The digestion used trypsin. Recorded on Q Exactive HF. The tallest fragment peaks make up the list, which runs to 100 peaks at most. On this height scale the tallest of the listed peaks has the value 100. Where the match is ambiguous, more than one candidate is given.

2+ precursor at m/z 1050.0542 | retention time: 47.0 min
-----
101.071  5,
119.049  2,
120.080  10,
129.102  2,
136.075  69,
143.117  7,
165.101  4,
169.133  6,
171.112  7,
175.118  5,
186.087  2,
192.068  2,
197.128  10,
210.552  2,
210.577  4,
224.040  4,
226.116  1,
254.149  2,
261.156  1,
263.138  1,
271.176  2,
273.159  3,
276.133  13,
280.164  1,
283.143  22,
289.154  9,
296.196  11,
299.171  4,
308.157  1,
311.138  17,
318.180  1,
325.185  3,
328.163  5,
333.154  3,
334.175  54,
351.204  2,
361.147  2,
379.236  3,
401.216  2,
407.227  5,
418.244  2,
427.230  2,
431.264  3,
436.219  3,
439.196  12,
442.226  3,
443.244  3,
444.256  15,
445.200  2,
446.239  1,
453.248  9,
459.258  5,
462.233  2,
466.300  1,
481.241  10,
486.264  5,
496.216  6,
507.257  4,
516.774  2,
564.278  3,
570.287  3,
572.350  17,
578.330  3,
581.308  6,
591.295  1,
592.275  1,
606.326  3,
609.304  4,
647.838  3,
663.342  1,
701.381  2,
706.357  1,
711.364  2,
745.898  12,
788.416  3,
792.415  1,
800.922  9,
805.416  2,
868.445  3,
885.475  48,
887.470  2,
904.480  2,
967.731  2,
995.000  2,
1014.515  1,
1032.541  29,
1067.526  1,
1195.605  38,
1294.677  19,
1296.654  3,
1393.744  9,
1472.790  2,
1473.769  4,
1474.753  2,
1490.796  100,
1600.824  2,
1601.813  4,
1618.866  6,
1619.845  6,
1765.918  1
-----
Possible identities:
1. GIYFQPVVYFPSEKPTAR [99%]
Modified residues: none; Formula: C101H147N23O26; Calculated mass: 2098.0888 Da; Backbone bonds with an ion: 14 of 17; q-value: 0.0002; Observed mass: 2098.094 Da; Residues whose order the peaks leave open: G1-I2, P15-A17
Fragment annotation: y1 at 175.118 | y4 at 444.256 | y5 at 572.350 | y6 at 701.381 | y7 at 788.416 | y8 at 885.475 | y9 at 1032.541 | y9²⁺ at 516.774 | y10 at 1195.605 | y11 at 1294.677 | y11²⁺ at 647.838 | y12 at 1393.744 | y13 at 1490.796 | y13²⁺ at 745.898 | y14 at 1618.866 | y15 at 1765.918 | b2 at 171.112 | b3 at 334.175 | b4 at 481.241 | b5 at 609.304 | b6 at 706.357 | b7 at 805.416 | b8 at 904.480 | y4-NH3 at 427.230 | y8-NH3 at 868.445 | y13-H2O at 1472.790 | y13-NH3 at 1473.769 | y14-H2O at 1600.824 | y14-NH3 at 1601.813 | y14-H2O²⁺ at 800.922 | b5-H2O at 591.295 | b5-NH3 at 592.275 | b8-NH3 at 887.470 | a2 at 143.117 | a4 at 453.248 | a5 at 581.308 | PV-CO internal at 169.133 | PV internal at 197.128 | QP internal at 226.116 | VY internal at 263.138 | FQ internal at 276.133 | YF-CO internal at 283.143 | PVV internal at 296.196 | YF internal at 311.138 | QPV internal at 325.185 | YFQ internal at 439.196 | PSEK internal at 442.226 | PVVY internal at 459.258 | VYFP internal at 507.257 | PVVYF internal at 606.326 | Q immonium at 101.071 | F immonium at 120.080 | Y immonium at 136.075